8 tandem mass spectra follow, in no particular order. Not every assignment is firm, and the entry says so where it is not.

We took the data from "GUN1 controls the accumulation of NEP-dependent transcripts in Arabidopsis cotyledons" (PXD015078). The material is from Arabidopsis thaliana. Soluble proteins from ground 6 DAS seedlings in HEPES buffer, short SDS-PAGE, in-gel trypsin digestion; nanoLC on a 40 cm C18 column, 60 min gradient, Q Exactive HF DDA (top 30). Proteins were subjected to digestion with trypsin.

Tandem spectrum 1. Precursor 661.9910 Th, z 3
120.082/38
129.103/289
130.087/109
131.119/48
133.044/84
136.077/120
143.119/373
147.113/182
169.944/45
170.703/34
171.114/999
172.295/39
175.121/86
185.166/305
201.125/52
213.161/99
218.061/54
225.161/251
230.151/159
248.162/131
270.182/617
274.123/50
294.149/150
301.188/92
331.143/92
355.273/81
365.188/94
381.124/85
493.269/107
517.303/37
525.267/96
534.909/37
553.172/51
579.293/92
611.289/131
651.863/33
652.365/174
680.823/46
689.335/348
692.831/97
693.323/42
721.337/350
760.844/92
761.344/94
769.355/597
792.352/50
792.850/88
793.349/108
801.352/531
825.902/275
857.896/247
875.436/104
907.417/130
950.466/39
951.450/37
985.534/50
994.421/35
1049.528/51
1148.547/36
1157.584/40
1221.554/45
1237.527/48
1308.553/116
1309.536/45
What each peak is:
y1-H2O 129.103
y1-NH3 130.087
Imm-C(cam) 133.044
Imm-Y 136.077
a2 143.119
y1 147.113
b2 171.114
int VI-CO 185.166
int VI 213.161
int C(cam)G 218.061
b3 270.182
int IC(cam) 274.123
int IC(cam)G 331.143
int C(cam)GY 381.124
y10 2+ 525.267
y12 2+ 611.289
y13 2+ 692.831
y14 2+ 721.337
y15-H2O 2+ 792.352
y15-H2O 2+ isotope 792.850
y15-H2O 2+ 2nd isotope 793.349
y15 2+ 801.352
y16 2+ 857.896
y17 2+ 907.417
y9 950.466
y10 1049.528
y12 1221.554
Sequence: VAVIC(cam)GYGDVGK(cam)GC(cam)AAAMK
Confidence: 55%
Close rivals: VAVIC(cam)GYGDVGKGC(cam)AAAM(cam)K [10%]

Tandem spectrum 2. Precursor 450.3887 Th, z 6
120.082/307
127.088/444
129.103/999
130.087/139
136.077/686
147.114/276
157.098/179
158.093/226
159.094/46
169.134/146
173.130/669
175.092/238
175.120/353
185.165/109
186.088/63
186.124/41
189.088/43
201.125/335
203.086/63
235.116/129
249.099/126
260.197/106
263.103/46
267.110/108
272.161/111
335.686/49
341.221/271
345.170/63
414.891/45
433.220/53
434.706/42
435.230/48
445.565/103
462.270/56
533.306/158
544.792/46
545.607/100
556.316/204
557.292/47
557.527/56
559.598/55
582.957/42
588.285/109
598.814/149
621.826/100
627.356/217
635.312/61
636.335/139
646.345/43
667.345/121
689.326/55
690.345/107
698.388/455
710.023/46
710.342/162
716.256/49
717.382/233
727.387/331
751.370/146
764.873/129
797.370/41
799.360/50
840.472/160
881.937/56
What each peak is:
a2 129.103
b2 157.098
y1-NH3 158.093
y1 175.120
y6 2+ 335.686
y11 3+ 414.891
y4 462.270
y5 533.306
y10-NH3 2+ 544.792
y17 3+ 588.285
y11 2+ 621.826
y20 3+ 710.023
y7 727.387
y15 2+ 764.873
y8 840.472
y17 2+ 881.937
Sequence: GVAMNPVEHPHGGGN(deam)HQHIGHASTVR
Confidence: 80%

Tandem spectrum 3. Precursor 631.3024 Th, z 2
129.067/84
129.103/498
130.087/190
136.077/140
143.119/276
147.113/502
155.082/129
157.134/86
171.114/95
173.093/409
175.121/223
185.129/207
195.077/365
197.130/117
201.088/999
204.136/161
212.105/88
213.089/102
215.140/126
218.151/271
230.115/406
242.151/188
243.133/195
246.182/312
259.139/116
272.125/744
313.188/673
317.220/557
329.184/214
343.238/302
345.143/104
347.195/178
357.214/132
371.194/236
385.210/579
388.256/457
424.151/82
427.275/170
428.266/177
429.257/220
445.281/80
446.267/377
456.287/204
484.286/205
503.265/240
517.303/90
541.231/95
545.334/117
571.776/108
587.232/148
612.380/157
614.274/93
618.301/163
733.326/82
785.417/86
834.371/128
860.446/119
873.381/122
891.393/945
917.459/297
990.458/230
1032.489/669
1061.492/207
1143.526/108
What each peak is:
y1-H2O 129.103
y1-NH3 130.087
y1 147.113
b2-H2O 212.105
b2-NH3 213.089
y2 218.151
b2 230.115
y3-H2O 329.184
b3 345.143
y3 347.195
y4 446.267
y5 545.334
y11-H2O 2+ 571.776
y7-H2O 785.417
y8 860.446
y9 917.459
y10 1032.489
y11-NH3 1143.526
Sequence: TQDGGT(fo)EVVEAK
Confidence: 85%

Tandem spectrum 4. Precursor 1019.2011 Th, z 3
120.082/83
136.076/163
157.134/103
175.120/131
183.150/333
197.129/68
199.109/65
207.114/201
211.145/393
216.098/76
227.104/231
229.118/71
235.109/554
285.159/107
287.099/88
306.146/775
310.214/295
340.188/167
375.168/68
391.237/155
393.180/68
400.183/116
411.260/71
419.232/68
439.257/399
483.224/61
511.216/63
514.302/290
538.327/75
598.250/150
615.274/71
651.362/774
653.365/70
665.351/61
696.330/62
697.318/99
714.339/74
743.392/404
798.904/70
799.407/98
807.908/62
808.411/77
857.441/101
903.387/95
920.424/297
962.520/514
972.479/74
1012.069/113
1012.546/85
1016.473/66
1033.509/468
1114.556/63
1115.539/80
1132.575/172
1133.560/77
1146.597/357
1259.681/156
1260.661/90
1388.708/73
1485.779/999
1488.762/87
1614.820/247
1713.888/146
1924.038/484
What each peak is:
Imm-Y 136.076
y1 175.120
int PI-CO 183.150
int VP 197.129
int EP-CO 199.109
a2 207.114
int PI 211.145
int SQ 216.098
int EP 227.104
int VE 229.118
b2 235.109
int NGL 285.159
int DNG 287.099
b3 306.146
int LVP 310.214
int PEI 340.188
a4 391.237
int DNGL 400.183
b4 419.232
int PIVE 439.257
y4 514.302
y5 651.362
int PIVEPE 665.351
y13 2+ 743.392
y14-H2O 2+ 798.904
y14-NH3 2+ 799.407
y14 2+ 807.908
y14 2+ isotope 808.411
y15 2+ 857.441
b9-NH3 903.387
b9 920.424
y17 2+ 962.520
b10-NH3 1016.473
b10 1033.509
b11-H2O 1114.556
b11-NH3 1115.539
b11 1132.575
y10 1146.597
y11 1259.681
y13 1485.779
y14 1614.820
y15 1713.888
y17 1924.038
Sequence: YAAISQDNGLVPIVEPEILLD(-h2o)GDHPIER
Confidence: 45%
Close rivals: YAAISQDNGLVPIVEPEILLDGD(-h2o)HPIER [40%]

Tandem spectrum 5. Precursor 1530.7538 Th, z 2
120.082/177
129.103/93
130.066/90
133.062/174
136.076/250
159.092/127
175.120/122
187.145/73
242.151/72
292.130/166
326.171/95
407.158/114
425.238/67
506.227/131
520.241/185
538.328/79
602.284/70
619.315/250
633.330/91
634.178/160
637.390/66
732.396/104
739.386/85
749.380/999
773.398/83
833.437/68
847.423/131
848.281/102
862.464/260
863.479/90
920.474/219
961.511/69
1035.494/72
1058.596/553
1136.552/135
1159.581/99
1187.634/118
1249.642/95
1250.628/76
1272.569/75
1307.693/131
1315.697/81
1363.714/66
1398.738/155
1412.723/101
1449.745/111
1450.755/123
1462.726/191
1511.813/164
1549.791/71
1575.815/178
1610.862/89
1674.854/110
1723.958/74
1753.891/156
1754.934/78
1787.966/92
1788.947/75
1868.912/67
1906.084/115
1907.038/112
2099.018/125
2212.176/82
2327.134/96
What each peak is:
Imm-F 120.082
y1 175.120
a2 187.145
int DPI 326.171
int PIDVL 538.328
y6 749.380
y7 862.464
y9 1058.596
y10 1187.634
b11 1272.569
y11 1315.697
y12 1462.726
y13-CH4SO 1511.813
y13 1575.815
y14 1674.854
y15-CH4SO 1723.958
y15 1787.966
y19 2212.176
Sequence: TLC(cam)EDNDPIDVLVIM(ox)QEPVLPGC(cam)FLR picked at isotope +1
Confidence: 45%
Close rivals: TLC(cam)EDNDPLDVLVLM(ox)QEPVLPGC(cam)FLR picked at isotope +1 [45%]

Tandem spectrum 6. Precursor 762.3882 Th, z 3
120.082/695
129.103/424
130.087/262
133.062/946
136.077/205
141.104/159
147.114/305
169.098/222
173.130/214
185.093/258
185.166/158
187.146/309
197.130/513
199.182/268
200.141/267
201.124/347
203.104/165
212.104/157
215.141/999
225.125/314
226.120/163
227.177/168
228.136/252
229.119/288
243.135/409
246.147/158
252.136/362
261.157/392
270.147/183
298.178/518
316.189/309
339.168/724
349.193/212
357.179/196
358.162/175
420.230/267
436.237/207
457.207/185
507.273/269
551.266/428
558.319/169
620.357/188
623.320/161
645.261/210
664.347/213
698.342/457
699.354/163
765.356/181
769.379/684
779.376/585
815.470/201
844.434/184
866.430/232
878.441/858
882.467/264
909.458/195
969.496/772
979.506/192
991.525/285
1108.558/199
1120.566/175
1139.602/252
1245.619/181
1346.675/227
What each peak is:
Imm-F 120.082
y1-H2O 129.103
y1-NH3 130.087
y1 147.114
b2-H2O 185.093
b2 203.104
b3-H2O 298.178
b3 316.189
y3 349.193
y4 420.230
int PTSGN 457.207
b5 558.319
y6 698.342
y7 769.379
y8 882.467
y9 969.496
y11 1139.602
Sequence: TTLIEPTSGNMGISLAFMAAMK picked at isotope +1
Confidence: 95%

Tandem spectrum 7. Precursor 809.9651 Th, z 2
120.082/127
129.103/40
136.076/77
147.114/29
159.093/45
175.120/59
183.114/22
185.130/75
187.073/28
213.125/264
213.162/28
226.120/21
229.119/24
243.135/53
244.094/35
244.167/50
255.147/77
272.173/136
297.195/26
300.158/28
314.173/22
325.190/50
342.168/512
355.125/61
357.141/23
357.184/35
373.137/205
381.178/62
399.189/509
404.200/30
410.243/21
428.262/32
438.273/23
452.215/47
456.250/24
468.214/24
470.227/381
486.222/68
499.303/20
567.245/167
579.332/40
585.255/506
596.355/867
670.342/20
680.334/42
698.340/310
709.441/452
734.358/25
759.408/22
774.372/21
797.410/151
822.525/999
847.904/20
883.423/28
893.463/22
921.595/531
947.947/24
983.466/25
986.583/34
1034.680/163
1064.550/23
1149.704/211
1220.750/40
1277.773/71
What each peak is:
y1 175.120
a2 185.130
int EG 187.073
b2 213.125
int LV 213.162
int PAG 226.120
int DL 229.119
int LE 243.135
int GAD 244.094
y2-NH3 255.147
y2 272.173
int LEG 300.158
a3 314.173
int PAGV 325.190
b3 342.168
int EGAD 373.137
b4-H2O 381.178
b4 399.189
y4 428.262
b5-H2O 452.215
b5 470.227
y5 499.303
b6-H2O 567.245
y6-NH3 579.332
b6 585.255
y6 596.355
a7 670.342
b7-H2O 680.334
b7 698.340
y7 709.441
b8 797.410
y8 822.525
y9 921.595
y10 1034.680
y11 1149.704
y12 1220.750
y13 1277.773
Sequence: (fo)-ALEGADLVIIPAGVPR
Confidence: 90%

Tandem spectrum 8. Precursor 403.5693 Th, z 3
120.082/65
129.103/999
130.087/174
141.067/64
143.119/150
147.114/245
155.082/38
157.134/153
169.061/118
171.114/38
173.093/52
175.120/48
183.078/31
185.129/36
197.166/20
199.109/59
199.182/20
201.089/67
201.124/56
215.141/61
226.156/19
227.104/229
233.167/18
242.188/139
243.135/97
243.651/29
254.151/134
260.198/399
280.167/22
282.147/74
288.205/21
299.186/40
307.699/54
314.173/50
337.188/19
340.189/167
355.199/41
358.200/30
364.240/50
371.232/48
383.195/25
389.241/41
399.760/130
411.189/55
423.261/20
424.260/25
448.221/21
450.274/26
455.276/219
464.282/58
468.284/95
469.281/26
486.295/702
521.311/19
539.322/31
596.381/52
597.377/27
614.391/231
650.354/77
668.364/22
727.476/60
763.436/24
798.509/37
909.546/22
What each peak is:
y1-H2O 129.103
y1-NH3 130.087
a2 141.067
int GL-CO 143.119
y1 147.114
int AL-CO 157.134
b2 169.061
int GL 171.114
int EA-CO 173.093
int EA-H2O 183.078
int AL 185.129
int PE-CO 199.109
int EA 201.089
int LE-CO 215.141
int KP 226.156
int PE 227.104
y2-H2O 242.188
int LE 243.135
y4 2+ 243.651
a3 254.151
y2 260.198
b3 282.147
y5-NH3 2+ 299.186
y5 2+ 307.699
int LEA 314.173
int KPE-H2O 337.188
int PEL 340.189
int KPE 355.199
y6 2+ 364.240
y3-H2O 371.232
a4 383.195
y3 389.241
y7 2+ 399.760
b4 411.189
y8-H2O 2+ 455.276
y8 2+ 464.282
y4-H2O 468.284
y4 486.295
y5-H2O 596.381
y5 614.391
y6 727.476
y7 798.509
y8-H2O 909.546
Sequence: (pyro)-EGLEALKPELK
Confidence: 75%